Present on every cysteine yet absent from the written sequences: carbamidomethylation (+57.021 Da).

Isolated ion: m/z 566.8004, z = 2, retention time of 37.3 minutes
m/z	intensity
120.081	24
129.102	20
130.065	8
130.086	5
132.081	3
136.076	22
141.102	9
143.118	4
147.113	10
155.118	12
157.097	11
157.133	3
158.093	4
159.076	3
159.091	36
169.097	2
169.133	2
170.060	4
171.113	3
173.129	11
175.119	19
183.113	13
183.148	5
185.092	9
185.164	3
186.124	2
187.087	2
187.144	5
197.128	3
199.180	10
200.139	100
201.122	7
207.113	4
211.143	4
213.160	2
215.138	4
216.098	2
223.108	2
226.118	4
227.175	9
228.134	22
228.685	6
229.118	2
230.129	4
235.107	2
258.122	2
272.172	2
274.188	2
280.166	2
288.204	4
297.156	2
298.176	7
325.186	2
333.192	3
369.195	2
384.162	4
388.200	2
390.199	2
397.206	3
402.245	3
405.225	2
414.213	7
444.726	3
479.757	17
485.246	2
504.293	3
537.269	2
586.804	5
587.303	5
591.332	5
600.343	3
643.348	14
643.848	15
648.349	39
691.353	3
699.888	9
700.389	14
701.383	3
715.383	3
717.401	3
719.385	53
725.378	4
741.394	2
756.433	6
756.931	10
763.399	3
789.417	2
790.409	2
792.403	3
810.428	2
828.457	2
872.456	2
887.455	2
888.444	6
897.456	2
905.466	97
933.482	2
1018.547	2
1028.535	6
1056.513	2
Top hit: NIWAGSVMVR (prob. 0.99)
Modified residues: none
Calculated mass: 1131.5859 Da
Precursor mass error: +0.3 ppm
Matched intensity: 49%
Backbone bonds with an ion: 9 of 9
Measured neutral mass: 1131.586 Da
Peak identities:
ion	m/z
y1-17	158.09
immonium W	159.09
y1	175.12
a2	200.14
int(AGS)	216.10
b2	228.13
int(WA-28)	230.13
int(WA)	258.12
y2	274.19
y3-17	388.20
y3	405.23
b3	414.21
y8-17^2	444.73
b4	485.25
y4	504.29
y5	591.33
y6	648.35
y7-18	701.38
y7	719.39
y8-18	887.46
y8-17	888.44
y8	905.47
y9	1018.55

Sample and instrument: The protease here was trypsin. Setup: Q Exactive HF, HCD.